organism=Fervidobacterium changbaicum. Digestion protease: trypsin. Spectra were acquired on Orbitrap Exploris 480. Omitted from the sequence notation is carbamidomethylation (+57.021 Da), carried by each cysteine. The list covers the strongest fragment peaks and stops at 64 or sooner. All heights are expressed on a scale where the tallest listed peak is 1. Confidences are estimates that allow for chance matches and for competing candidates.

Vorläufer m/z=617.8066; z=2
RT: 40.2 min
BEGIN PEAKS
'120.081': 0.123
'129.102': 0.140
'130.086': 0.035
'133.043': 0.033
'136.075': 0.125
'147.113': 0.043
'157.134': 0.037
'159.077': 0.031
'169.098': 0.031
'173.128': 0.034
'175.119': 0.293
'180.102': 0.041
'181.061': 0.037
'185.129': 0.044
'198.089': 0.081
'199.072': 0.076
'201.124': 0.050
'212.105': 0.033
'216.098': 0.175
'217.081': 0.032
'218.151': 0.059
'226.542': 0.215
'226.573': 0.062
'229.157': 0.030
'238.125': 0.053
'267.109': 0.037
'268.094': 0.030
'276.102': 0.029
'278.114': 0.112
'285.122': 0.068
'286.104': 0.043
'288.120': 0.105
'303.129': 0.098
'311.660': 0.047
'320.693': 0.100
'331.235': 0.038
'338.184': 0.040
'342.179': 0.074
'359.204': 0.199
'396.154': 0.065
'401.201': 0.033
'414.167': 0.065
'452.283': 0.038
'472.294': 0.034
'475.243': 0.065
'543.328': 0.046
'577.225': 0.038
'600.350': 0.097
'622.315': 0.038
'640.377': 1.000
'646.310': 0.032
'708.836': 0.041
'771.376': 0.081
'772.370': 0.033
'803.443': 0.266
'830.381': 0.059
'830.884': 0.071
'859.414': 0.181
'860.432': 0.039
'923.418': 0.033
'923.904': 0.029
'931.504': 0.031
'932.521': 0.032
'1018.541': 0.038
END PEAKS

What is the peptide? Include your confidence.
ESSQYPALPSR
Reliability: high, 99%
Other possibilities: nothing close

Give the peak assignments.
  175.119 y1
  359.204 y3
  472.294 y4
  543.328 y5
  640.377 y6
  320.693 y6++
  803.443 y7
  931.504 y8
  1018.541 y9
  217.081 b2
  342.179 y3-NH3
  199.072 b2-H2O
  286.104 b3-H2O
  414.167 b4-H2O
  577.225 b5-H2O
  157.134 int. AL-CO
  169.098 int. PA
  185.129 int. AL
  198.089 int. SQ-H2O
  216.098 int. SQ
  285.122 int. SSQ-H2O
  303.129 int. SSQ
  136.075 immonium Y

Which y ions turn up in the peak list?
y1, y3, y4, y5, y6, y7, y8 and y9.

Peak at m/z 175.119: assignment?
m/z 175.119 is identified as y1, representing the last residue (R), charge 1+.

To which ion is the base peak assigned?
That's y6 at m/z 640.377, in other words the last 6 residues (PALPSR), charge 1+.

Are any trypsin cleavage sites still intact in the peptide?
No missed cleavages.